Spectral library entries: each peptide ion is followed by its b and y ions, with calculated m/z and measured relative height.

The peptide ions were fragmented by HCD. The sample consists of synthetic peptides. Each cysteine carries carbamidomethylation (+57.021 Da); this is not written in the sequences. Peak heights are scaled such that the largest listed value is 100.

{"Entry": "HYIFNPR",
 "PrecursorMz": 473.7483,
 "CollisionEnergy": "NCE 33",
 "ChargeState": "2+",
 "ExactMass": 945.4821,
 "peak_list": {"809.430": [100, "y6"],"646.367": [92, "y5"],"301.130": [43, "b2"],"533.283": [28, "y4"],"272.172": [13, "y2"],"175.119": [8, "y1"],"267.145": [7, "y4++"],"386.215": [5, "y3"],"414.214": [5, "b3"],"675.325": [2, "b5"]}}

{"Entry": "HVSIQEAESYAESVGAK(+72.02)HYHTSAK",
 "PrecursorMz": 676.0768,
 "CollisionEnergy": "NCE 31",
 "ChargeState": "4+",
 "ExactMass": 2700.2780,
 "peak_list": {"694.352": [100, "b6"],"779.386": [94, "y14++"],"565.309": [72, "b5"],"743.868": [71, "y13++"],"765.389": [57, "b7"],"586.296": [49, "y10++"],"347.680": [40, "b6++"],"283.158": [37, "b5++"],"635.831": [35, "y11++"],"894.432": [35, "b8"],"904.434": [32, "y16++"],"147.113": [31, "y1"],"437.251": [30, "b4"],"383.198": [27, "b7++"],"860.918": [27, "y15++"],"406.230": [27, "y4"],"237.135": [26, "b2"],"305.182": [25, "y3"],"543.289": [22, "y5"],"843.411": [20, "y7"],"706.352": [17, "y6"],"574.281": [14, "y15+++"],"981.464": [14, "b9"],"852.398": [12, "b23+++"],"968.955": [11, "y17++"],"324.167": [10, "b3"],"491.235": [9, "b9++"],"218.150": [8, "y2"],"1171.585": [7, "y10"],"422.209": [7, "y7++"],"603.292": [4, "y16+++"],"557.786": [4, "y9++"],"794.368": [3, "b15++"],"608.286": [2, "b11++"],"716.323": [2, "b13++"],"1043.527": [2, "y8"],"372.193": [1, "y9+++"],"522.267": [1, "y8++"],"829.886": [1, "b16++"]}}

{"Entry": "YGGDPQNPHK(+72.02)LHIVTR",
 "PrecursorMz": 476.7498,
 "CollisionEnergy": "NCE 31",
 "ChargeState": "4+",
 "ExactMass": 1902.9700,
 "peak_list": {"504.620": [100, "y12+++"],"586.849": [84, "y9++"],"175.119": [78, "y1"],"538.322": [57, "y8++"],"756.426": [43, "y12++"],"643.870": [37, "y10++"],"221.092": [36, "b2"],"375.235": [23, "y3"],"580.976": [17, "y15+++"],"313.193": [16, "y5++"],"625.378": [15, "y5"],"469.793": [13, "y7++"],"393.140": [13, "b4"],"488.319": [12, "y4"],"707.899": [10, "y11++"],"391.568": [9, "y9+++"],"561.969": [8, "y14+++"],"938.578": [8, "y7"],"276.167": [7, "y2"],"542.962": [7, "y13+++"],"765.378": [6, "b13++"],"278.114": [6, "b3"],"483.707": [3, "b9++"],"369.735": [1, "y6++"],"1172.690": [1, "y9"]}}

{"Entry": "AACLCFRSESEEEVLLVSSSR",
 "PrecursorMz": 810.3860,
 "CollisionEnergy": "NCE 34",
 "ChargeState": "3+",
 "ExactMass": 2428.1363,
 "peak_list": {"436.215": [100, "y4"],"175.119": [85, "y1"],"761.452": [76, "y7"],"535.283": [56, "y5"],"648.367": [54, "y6"],"860.520": [27, "y8"],"989.563": [20, "y9"],"262.151": [17, "y2"],"349.183": [14, "y3"],"1007.481": [12, "y17++"],"143.081": [9, "b2"]}}

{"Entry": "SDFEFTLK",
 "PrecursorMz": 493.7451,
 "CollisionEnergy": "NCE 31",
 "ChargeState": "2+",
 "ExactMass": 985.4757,
 "peak_list": {"784.424": [100, "y6"],"147.113": [78, "y1"],"508.313": [62, "y4"],"203.066": [56, "b2"],"637.356": [44, "y5"],"260.197": [34, "y2"],"361.245": [25, "y3"],"899.451": [20, "y7"],"392.716": [10, "y6++"],"450.229": [6, "y7++"],"350.135": [4, "b3"],"479.177": [3, "b4"]}}

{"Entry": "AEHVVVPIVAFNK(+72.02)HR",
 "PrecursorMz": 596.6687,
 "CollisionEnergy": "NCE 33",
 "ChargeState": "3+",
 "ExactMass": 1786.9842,
 "peak_list": {"844.442": [100, "y6"],"635.351": [84, "b6"],"943.511": [59, "y7"],"773.405": [54, "y5"],"175.119": [51, "y1"],"338.146": [42, "b3"],"536.283": [42, "b5"],"366.706": [40, "b7++"],"577.327": [33, "y9++"],"626.337": [30, "y4"],"437.214": [28, "b4"],"1153.648": [19, "y9"],"512.294": [18, "y3"],"422.725": [16, "y6++"],"312.178": [15, "y2"],"387.206": [13, "y5++"],"472.259": [12, "y7++"],"732.404": [11, "b7"],"1056.595": [6, "y8"],"219.111": [5, "b4++"],"318.179": [4, "b6++"],"313.672": [3, "y4++"]}}

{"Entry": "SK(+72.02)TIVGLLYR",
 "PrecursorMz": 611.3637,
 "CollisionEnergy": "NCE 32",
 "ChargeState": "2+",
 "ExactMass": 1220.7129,
 "peak_list": {"934.572": [100, "y8"],"175.119": [62, "y1"],"288.155": [60, "b2"],"720.440": [55, "y6"],"621.372": [49, "y5"],"389.203": [44, "b3"],"833.524": [42, "y7"],"338.182": [18, "y2"],"564.350": [13, "y4"],"451.266": [11, "y3"],"658.377": [7, "b6"],"524.308": [7, "b9++"],"311.190": [4, "y5++"],"502.287": [1, "b4"]}}

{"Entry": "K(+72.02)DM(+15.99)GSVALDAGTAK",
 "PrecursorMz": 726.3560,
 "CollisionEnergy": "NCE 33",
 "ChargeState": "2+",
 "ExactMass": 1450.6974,
 "peak_list": {"746.404": [100, "y8"],"989.526": [86, "y11"],"447.256": [76, "y5"],"316.150": [72, "b2"],"562.283": [59, "y6"],"845.473": [51, "y9"],"675.367": [48, "y7"],"147.113": [38, "y1"],"1136.562": [35, "y12"],"376.219": [33, "y4"],"932.505": [33, "y10"],"463.186": [32, "b3"],"1251.589": [30, "y13"],"218.150": [19, "y2"],"319.198": [17, "y3"],"626.298": [10, "y13++"],"520.207": [9, "b4"],"607.239": [9, "b5"],"1005.456": [7, "b9"],"706.308": [6, "b6"]}}

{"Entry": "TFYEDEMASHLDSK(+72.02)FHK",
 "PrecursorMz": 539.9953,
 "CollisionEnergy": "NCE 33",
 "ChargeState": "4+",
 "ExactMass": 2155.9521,
 "peak_list": {"808.872": [100, "y13++"],"621.317": [80, "y10++"],"249.123": [61, "b2"],"686.838": [59, "y11++"],"946.499": [54, "y7"],"873.394": [52, "y14++"],"542.283": [50, "y8++"],"585.799": [47, "y9++"],"833.415": [43, "y6"],"284.172": [33, "y2"],"718.388": [31, "y5"],"1083.558": [29, "y8"],"147.113": [27, "y1"],"1170.590": [25, "y9"],"751.359": [24, "y12++"],"431.240": [21, "y3"],"412.187": [15, "b3"],"1241.627": [13, "y10"],"539.584": [7, "y13+++"],"240.134": [6, "y5+++"]}}

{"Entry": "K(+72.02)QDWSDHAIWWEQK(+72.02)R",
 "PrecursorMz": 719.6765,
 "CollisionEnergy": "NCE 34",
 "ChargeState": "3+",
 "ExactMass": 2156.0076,
 "peak_list": {"1004.495": [100, "y6"],"818.416": [61, "y5"],"1117.579": [50, "y7"],"175.119": [33, "y1"],"632.336": [33, "y4"],"485.207": [32, "b7++"],"329.182": [29, "b2"],"1188.616": [29, "y8"],"503.294": [26, "y3"],"520.725": [20, "b8++"],"1040.443": [14, "b8"],"444.209": [13, "b3"],"832.347": [11, "b6"],"914.924": [10, "y13++"],"857.410": [7, "y12++"],"1153.527": [6, "b9"],"978.953": [5, "y14++"],"969.406": [5, "b7"],"720.855": [5, "y10++"],"375.235": [5, "y2"],"663.341": [4, "y9++"],"1325.675": [4, "y9"],"1440.702": [3, "y10"],"577.267": [3, "b9++"]}}

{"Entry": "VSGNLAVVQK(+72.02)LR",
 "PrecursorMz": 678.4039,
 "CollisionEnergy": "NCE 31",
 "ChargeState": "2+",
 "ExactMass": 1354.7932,
 "peak_list": {"885.552": [100, "y7"],"715.446": [86, "y5"],"814.515": [83, "y6"],"616.378": [32, "y4"],"175.119": [31, "y1"],"187.108": [30, "b2"],"998.636": [21, "y8"],"358.172": [19, "b4"],"288.203": [16, "y2"],"542.293": [15, "b6"],"488.319": [13, "y3"],"471.256": [13, "b5"],"1169.700": [12, "y10"],"1256.732": [5, "y11"],"641.362": [5, "b7"],"1112.679": [3, "y9"],"740.430": [3, "b8"],"244.129": [2, "b3"],"1068.605": [1, "b10"],"868.489": [1, "b9"]}}

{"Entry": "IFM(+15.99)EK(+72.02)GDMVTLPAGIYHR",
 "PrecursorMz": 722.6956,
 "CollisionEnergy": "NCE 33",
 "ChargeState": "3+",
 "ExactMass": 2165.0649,
 "peak_list": {"813.437": [100, "y7"],"175.119": [28, "y1"],"407.222": [18, "y7++"],"261.160": [18, "b2"],"1027.568": [15, "y9"],"926.521": [13, "y8"],"645.347": [13, "y5"],"716.384": [12, "y6"],"815.424": [9, "y14++"],"475.241": [8, "y3"]}}